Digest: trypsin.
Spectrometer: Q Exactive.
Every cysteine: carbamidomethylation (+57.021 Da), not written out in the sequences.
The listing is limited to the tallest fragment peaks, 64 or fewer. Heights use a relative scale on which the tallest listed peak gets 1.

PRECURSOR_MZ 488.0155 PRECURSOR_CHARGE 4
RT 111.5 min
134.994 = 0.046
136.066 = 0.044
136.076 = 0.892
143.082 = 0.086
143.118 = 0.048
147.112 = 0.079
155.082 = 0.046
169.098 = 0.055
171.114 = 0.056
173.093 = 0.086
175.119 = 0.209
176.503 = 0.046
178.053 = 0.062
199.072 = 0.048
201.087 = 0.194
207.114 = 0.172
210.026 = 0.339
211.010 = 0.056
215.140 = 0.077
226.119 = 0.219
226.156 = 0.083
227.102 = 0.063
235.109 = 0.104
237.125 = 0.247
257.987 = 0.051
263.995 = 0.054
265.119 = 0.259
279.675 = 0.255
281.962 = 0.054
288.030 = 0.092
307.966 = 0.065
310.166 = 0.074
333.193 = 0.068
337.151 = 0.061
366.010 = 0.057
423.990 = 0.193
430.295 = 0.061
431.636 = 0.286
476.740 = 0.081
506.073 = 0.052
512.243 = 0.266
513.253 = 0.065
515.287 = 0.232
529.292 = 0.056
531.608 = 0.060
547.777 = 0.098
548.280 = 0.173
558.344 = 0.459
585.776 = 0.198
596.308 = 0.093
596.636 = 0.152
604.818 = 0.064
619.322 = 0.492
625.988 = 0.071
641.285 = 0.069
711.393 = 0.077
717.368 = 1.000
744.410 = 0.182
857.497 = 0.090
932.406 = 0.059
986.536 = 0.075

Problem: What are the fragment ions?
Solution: 136.076 is immonium Y, 147.112 is y1, 279.675 is y4++, 333.193 is y2, 515.287 is b5, 529.292 is y9++, 558.344 is y4, 744.410 is y6, 857.497 is y7, 986.536 is y8

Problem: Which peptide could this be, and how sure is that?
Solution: VKDTAITYAELADPKWK, probability 99%

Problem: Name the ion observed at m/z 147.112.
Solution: The peak at m/z 147.112 is the ion y1, which here means the last residue (K), charge 1+.

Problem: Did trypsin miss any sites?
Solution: Missed sites: 2, after K2 and K15.

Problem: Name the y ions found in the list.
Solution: y1, y2, y4, y6, y7, y8 and y9.